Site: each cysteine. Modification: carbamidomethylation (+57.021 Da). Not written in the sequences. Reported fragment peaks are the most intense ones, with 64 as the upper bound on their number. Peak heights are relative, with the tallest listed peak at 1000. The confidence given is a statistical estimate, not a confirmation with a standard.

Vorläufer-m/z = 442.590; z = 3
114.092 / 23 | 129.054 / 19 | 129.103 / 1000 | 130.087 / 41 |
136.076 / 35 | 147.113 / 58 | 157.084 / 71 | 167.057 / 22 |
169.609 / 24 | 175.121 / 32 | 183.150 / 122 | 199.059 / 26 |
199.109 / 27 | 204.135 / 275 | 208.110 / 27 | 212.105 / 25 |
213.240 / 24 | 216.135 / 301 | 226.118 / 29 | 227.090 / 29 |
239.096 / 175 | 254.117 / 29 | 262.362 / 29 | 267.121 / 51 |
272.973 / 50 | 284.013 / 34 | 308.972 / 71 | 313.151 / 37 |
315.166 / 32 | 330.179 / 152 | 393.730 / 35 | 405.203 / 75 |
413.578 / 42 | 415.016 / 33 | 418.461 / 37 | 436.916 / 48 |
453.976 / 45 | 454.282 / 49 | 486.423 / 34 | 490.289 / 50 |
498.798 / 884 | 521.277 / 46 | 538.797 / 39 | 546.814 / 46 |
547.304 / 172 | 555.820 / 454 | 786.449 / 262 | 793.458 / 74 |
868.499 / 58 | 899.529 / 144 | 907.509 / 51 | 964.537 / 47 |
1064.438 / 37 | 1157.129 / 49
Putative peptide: SKNPISRPLEGK
Confidence: firm
Lower-ranked matches: -
Molecular formula: C57H100N18O18; Monoisotopic mass: 1324.7463 Da; Explained intensity: 73%; From protein: Nucleolar protein 8 (NOL8, Q76FK4); Position in protein: 668-679; Neutral mass: 1324.748 Da
Interpreted peaks:
129.103  y1-H2O
130.087  y1-NH3
147.113  y1
199.109  b2-NH3
204.135  y2
212.105  NP internal
216.135  b2
313.151  b3-NH3
315.166  y3-H2O
330.179  b3
393.730  y7^2
413.578  y11^3
436.916  precursor-NH3^3
454.282  PISR internal
490.289  y9-NH3^2
498.798  y9^2
546.814  y10-H2O^2
547.304  y10-NH3^2
555.820  y10^2
786.449  y7
899.529  y8

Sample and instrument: This one is from Homo sapiens. The proteins were cleaved with trypsin. MS/MS fragmentation: HCD.